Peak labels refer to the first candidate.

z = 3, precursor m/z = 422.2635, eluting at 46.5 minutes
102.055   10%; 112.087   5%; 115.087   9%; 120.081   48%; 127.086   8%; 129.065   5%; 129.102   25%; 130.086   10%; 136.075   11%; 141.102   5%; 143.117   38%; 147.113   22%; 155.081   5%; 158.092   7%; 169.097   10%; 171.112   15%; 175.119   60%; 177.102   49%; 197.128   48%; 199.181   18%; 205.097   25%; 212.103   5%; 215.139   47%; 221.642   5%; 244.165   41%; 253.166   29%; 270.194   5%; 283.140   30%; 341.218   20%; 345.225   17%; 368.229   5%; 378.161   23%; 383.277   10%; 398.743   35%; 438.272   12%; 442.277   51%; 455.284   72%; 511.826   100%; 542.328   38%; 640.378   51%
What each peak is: 511.83 y9++, 455.28 y8++, 175.12 y1, 442.28 y4, 640.38 y6, 215.14 a2, 143.12 int(AV-CO), 398.74 y7++, 345.23 y3, 171.11 int(AV), 102.06 a1, 383.28 int(LIR), 169.10 int(PA), 158.09 y1-NH3, 112.09 imm(R-NH3), 221.64 y4++, 270.19 int(IR), 141.10 int(PA-CO)
Proposed peptides:
1. ELLIRPTPAVR: 98%
Theoretical neutral mass: 1263.7663 Da; Precursor mass error: +1.9 ppm; Matched intensity: 53%; Cleavages seen: 7 of 10; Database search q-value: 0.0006; Observed mass: 1263.769 Da

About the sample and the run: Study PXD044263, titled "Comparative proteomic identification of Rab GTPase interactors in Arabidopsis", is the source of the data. Sampled organism(s): Arabidopsis thaliana. Sample conditions: strain: Col-0; material: roots; treatment: naphthyl acetic acid; dose: 5 µM; time: 3 days after treatment (17 days growth); medium: 0.3x Murashige and Skoog, 1% sucrose, liquid; extract: anti-GFP co-immunoprecipitation of crosslinked microsomes. Protein digestion was performed with trypsin. Spectrometer: Q Exactive.